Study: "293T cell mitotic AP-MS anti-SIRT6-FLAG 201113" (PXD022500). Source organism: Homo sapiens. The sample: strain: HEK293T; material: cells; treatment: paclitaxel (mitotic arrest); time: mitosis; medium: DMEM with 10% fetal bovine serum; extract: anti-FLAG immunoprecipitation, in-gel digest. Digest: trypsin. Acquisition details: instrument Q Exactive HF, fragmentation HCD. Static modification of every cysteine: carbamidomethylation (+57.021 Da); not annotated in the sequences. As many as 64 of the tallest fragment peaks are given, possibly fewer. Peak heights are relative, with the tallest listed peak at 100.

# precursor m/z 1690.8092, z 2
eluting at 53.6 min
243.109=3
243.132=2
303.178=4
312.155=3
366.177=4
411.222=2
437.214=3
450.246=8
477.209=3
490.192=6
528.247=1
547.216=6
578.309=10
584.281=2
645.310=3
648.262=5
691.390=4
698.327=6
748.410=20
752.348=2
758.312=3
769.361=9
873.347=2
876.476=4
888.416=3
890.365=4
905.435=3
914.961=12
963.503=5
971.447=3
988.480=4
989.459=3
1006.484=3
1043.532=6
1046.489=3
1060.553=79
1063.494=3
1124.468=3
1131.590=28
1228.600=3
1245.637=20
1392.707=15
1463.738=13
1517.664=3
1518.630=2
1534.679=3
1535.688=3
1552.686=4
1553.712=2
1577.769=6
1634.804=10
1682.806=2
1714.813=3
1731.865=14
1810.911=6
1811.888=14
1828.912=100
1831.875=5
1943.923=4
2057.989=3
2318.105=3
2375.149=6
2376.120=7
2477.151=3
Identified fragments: 303.178 = y_2 +QR, 450.246 = y_3 +F, 578.309 = y_4 +Q, 691.390 = y_5 +L, 748.410 = y_6 +G, 876.476 = y_7 +Q, 963.503 = y_8 +S, 1060.553 = y_9 +P, 1131.590 = y_10 +A, 1245.637 = y_11 +N, 1392.707 = y_12 +F, 1463.738 = y_13 +A, 1577.769 = y_14 +N, 1634.804 = y_15 +G, 1731.865 = y_16 +P, 1828.912 = y_17 +P, 914.961 = y_17^2, 1943.923 = y_18 +D, 2057.989 = y_19 +N, 2318.105 = y_21 +PY, 2375.149 = y_22 +G, 243.132 = b_2 +LE, 905.435 = b_8, 1006.484 = b_9 +T, 1063.494 = b_10 +G, 1552.686 = b_14, 1043.532 = y_9-NH3, 1228.600 = y_11-NH3, 1714.813 = y_16-NH3, 1810.911 = y_17-H2O, 1811.888 = y_17-NH3, 312.155 = b_3-H2O, 411.222 = b_4-H2O, 888.416 = b_8-NH3, 988.480 = b_9-H2O, 989.459 = b_9-NH3, 1046.489 = b_10-NH3, 1534.679 = b_14-H2O, 1535.688 = b_14-NH3, 243.109 = NQ internal, 366.177 = PPGN internal, 437.214 = PPGNA internal, 477.209 = SFNQ internal, 490.192 = PYND internal, 584.281 = PPGNAF internal
Best hit: LESVSFNQTGPYNDPPGNAFNAPSQGLQFQR
Confidence in the match: 99%
Modified residues: none
Molecular formula: C149H218N42O49
Calculated mass: 3379.5858 Da
Matched intensity: 87%
Bond coverage: 22 of 30
Taxon: Homo sapiens
Measured neutral mass: 3379.604 Da
Residues whose order the peaks leave open: L1-E2, S3-Q8, P11-Y12, Q30-R31